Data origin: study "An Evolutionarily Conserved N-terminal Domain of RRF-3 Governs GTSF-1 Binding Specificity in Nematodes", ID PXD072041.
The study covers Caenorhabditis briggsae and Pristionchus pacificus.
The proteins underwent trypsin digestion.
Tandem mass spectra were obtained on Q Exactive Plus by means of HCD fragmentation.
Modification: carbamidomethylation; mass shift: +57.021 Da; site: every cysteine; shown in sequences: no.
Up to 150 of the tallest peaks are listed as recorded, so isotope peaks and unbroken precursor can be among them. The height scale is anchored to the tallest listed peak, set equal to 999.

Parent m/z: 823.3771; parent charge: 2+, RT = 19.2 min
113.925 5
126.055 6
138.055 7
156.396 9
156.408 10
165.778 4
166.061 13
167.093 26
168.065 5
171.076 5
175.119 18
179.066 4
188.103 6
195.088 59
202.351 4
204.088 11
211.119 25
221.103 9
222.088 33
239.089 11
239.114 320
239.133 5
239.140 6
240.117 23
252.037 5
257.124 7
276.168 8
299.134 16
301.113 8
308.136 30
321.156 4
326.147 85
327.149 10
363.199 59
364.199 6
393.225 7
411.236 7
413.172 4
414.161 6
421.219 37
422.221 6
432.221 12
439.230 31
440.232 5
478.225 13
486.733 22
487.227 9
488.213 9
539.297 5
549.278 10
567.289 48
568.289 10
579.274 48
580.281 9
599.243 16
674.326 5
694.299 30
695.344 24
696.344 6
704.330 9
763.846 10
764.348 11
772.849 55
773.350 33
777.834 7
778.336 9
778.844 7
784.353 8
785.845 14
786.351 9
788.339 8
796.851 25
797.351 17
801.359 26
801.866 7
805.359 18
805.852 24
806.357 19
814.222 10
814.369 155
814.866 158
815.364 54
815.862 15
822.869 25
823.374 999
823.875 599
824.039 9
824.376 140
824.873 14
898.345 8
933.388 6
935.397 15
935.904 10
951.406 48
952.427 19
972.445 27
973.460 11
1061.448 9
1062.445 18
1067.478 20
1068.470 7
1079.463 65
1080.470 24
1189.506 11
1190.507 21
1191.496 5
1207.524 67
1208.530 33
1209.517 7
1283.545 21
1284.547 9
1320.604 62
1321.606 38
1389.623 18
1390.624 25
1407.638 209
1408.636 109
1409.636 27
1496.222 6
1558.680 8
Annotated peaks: 175.119 = y1 | 211.119 = a2 | 221.103 = b2-H2O | 239.114 = b2 | 240.117 = b2 isotope | 257.124 = int(QQ) | 276.168 = y2 | 308.136 = b3-H2O | 326.147 = b3 | 327.149 = b3 isotope | 363.199 = y3 | 364.199 = y3 isotope | 411.236 = a4 | 421.219 = b4-H2O | 422.221 = b4-H2O isotope | 439.230 = b4 | 440.232 = b4 isotope | 478.225 = y4 | 539.297 = a5 | 549.278 = b5-H2O | 567.289 = b5 | 568.289 = b5 isotope | 579.274 = y5 | 580.281 = y5 isotope | 694.299 = y6 | 695.344 = b6 | 696.344 = b6 isotope | 763.846 = y13-H2O++ | 764.348 = y13-H2O++ isotope | 772.849 = y13++ | 773.350 = y13++ isotope | 814.369 = precursor-H2O++ | 814.866 = precursor-H2O++ isotope | 815.364 = precursor-H2O++ 2nd isotope | 815.862 = precursor-H2O++ 3rd isotope | 823.374 = precursor++ | 823.875 = precursor++ isotope | 824.376 = precursor++ 2nd isotope | 824.873 = precursor++ 3rd isotope | 933.388 = y8-H2O | 951.406 = y8 | 1061.448 = y9-H2O | 1062.445 = y9-NH3 | 1067.478 = b9 | 1079.463 = y9 | 1080.470 = y9 isotope | 1189.506 = y10-H2O | 1207.524 = y10 | 1208.530 = y10 isotope | 1283.545 = b11 | 1284.547 = b11 isotope | 1320.604 = y11 | 1321.606 = y11 isotope | 1389.623 = y12-H2O | 1390.624 = y12-H2O isotope | 1407.638 = y12 | 1408.636 = y12 isotope | 1409.636 = y12 2nd isotope
Assignment: THSLQQQEDTDSTR [confident]
Mods: none; Molecular formula: C64H104N22O29; Precursor mass error: +3.5 ppm; Bond coverage: 12 of 13; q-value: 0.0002; Residues the ladder does not order: Q7-E8